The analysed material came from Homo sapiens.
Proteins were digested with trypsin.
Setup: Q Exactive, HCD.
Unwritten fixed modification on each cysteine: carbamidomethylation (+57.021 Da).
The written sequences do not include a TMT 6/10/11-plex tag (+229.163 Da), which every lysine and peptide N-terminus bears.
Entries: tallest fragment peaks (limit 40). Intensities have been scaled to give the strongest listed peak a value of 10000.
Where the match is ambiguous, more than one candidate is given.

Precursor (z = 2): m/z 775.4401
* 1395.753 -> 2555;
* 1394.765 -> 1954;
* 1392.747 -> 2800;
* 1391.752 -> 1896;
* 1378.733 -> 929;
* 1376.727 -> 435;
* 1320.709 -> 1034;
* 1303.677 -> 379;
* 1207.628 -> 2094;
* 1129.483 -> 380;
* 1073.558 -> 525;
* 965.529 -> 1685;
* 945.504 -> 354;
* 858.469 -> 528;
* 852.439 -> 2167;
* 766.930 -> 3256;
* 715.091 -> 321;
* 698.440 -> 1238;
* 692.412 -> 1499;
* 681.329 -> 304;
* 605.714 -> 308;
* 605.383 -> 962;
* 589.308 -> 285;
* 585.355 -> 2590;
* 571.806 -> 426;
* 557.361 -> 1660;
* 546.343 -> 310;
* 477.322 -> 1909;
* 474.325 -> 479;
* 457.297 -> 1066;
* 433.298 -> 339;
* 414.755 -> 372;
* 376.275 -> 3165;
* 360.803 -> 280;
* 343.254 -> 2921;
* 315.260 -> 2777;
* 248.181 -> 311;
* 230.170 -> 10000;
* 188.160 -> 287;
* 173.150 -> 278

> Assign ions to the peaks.
376.28: y1 | 477.32: y2 | 605.38: y3 | 692.41: y4 | 852.44: y5 | 965.53: y6 | 1207.63: y8 | 343.25: b1 | 457.30: b2 | 585.36: b3 | 698.44: b4 | 858.47: b5 | 945.50: b6 | 1073.56: b7 | 315.26: a1 | 557.36: a3 | 766.93: precursor-NH3(2+) | 230.17: whole tag

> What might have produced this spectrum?
INQLCSQTK, 99%

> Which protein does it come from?
Gamma-interferon-inducible protein 16 (IFI16, Q16666), residues 675 to 683.